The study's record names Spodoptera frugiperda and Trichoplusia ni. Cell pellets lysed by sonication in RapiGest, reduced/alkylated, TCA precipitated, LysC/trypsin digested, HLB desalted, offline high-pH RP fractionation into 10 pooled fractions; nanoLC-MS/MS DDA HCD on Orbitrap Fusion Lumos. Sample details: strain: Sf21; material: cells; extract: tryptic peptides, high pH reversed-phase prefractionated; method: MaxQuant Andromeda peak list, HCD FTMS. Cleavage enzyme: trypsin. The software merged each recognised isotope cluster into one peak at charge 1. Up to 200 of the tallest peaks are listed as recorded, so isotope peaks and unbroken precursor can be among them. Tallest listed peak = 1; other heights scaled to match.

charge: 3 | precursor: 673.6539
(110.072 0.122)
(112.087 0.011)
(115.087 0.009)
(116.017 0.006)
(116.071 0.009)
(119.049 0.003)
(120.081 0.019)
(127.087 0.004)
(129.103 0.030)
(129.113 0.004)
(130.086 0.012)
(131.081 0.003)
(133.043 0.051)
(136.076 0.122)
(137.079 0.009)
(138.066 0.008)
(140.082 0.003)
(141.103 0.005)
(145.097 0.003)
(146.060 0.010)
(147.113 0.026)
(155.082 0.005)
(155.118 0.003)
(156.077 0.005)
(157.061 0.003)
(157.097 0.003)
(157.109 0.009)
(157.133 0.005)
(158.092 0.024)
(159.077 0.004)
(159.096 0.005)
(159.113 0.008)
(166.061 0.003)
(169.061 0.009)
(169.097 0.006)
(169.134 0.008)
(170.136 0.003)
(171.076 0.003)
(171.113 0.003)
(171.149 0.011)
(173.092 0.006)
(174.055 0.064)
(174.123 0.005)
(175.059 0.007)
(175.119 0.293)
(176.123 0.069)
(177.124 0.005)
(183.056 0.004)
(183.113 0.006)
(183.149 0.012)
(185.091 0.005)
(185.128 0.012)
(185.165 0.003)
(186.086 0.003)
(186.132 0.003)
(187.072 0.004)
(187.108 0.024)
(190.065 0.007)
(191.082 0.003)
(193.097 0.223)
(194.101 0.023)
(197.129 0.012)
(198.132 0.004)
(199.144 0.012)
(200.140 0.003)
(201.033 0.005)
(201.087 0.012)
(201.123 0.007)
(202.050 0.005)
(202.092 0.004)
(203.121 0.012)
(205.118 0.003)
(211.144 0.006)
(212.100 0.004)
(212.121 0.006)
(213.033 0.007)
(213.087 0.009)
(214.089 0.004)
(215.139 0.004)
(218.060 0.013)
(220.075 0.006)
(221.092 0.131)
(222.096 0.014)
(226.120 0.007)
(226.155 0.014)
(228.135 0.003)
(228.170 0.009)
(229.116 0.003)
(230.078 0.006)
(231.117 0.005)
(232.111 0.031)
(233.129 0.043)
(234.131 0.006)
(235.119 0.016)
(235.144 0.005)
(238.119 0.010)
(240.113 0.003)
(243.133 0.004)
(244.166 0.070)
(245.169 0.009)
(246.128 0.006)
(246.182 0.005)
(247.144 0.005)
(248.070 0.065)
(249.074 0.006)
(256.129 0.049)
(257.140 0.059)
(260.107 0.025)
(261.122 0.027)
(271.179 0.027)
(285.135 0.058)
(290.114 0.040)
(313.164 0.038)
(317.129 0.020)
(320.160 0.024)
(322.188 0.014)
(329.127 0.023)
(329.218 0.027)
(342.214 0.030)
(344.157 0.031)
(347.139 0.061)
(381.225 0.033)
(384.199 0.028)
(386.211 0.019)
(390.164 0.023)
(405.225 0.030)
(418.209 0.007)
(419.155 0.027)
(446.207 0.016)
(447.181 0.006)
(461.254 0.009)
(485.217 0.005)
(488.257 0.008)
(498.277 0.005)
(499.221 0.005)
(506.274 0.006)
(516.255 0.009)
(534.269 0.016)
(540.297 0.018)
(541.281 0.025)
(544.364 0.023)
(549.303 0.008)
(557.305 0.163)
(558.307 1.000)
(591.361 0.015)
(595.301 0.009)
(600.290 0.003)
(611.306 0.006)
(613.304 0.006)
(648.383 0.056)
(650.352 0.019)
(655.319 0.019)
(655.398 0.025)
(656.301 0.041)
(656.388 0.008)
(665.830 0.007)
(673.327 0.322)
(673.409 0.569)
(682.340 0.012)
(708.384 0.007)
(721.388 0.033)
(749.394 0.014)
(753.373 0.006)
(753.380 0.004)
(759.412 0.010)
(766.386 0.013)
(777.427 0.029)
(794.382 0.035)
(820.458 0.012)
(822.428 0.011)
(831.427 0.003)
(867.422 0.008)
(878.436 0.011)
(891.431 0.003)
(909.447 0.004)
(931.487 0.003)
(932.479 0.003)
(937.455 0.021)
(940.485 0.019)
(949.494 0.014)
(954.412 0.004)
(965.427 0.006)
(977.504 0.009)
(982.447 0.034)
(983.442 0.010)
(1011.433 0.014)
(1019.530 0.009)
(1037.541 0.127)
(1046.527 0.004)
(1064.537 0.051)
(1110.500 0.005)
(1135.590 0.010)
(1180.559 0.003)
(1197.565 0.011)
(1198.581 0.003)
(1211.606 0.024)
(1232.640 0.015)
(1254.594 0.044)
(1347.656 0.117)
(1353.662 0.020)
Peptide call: GYVSC(+57.02)VVGC(+57.02)PYEGPIHPK, probability 99%
Calculated mass: 2017.9390 Da
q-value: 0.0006
Protein match: hydroxymethylglutaryl-CoA lyase (LOC118274250, A0A9R0DC11)
Species: Spodoptera frugiperda
Neutral mass: 2017.940 Da
Residues whose order the peaks leave open: G1-Y2, S4-V6, P14-I15
Explained peaks:
mz,ion
193.097,a2
221.092,b2
1037.541,y9
136.076,immonium Y
110.072,immonium H
244.166,y2
347.139,internal-VSC(+57.02)
648.383,y6
133.043,immonium C(cam)
1254.594,y11
381.225,y3
129.103,y1-H2O
405.225,internal-GPIH
777.427,y7
147.113,y1
320.160,b3
329.127,internal-VSC(+57.02)-H2O
194.101,a2 13C
390.164,internal-PYE
317.129,internal-VGC(+57.02)
1353.662,y12
940.485,y8
446.207,internal-VSC(+57.02)V
591.361,y5
222.096,b2 13C
226.155,y2-H2O
130.086,y1-NH3
1197.565,y10
759.412,y7-H2O
137.079,immonium Y 13C
1019.530,y9-H2O
245.169,y2 13C
600.290,y16+++